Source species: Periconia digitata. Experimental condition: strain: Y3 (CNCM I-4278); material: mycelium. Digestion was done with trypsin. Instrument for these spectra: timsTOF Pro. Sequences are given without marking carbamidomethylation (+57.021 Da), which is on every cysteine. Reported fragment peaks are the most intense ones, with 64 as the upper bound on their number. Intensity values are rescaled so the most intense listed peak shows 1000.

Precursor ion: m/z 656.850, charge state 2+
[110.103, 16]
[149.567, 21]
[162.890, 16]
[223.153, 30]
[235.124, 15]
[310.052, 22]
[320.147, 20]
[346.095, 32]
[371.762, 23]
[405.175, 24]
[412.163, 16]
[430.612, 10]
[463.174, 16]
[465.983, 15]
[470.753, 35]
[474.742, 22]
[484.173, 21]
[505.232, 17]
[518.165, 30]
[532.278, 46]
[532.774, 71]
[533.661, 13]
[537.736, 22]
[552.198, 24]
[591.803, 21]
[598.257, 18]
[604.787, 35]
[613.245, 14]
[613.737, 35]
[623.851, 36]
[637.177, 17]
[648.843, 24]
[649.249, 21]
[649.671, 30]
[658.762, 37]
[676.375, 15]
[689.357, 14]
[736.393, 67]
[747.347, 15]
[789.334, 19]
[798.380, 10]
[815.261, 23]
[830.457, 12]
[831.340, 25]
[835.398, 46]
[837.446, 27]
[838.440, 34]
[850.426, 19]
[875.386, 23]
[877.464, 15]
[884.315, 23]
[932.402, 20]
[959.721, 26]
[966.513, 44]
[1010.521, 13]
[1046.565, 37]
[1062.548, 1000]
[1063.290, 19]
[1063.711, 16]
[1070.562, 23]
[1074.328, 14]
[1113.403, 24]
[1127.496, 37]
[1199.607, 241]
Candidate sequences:
#1 IHPQTVIEGYR	probable
Formula: C59H93N17O17 | Calculated monoisotopic mass: 1311.6935 Da | Intensity explained: 51% | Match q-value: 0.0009 | Neutral mass: 1311.685 Da | Residues the ladder does not order: P3-Q4, I7-R11
Fragment annotation: 736.393 (y6) | 837.446 (y7) | 1062.548 (y9) | 1199.607 (y10) | 676.375 (b6) | 474.742 (y8-NH3++) | 223.153 (a2)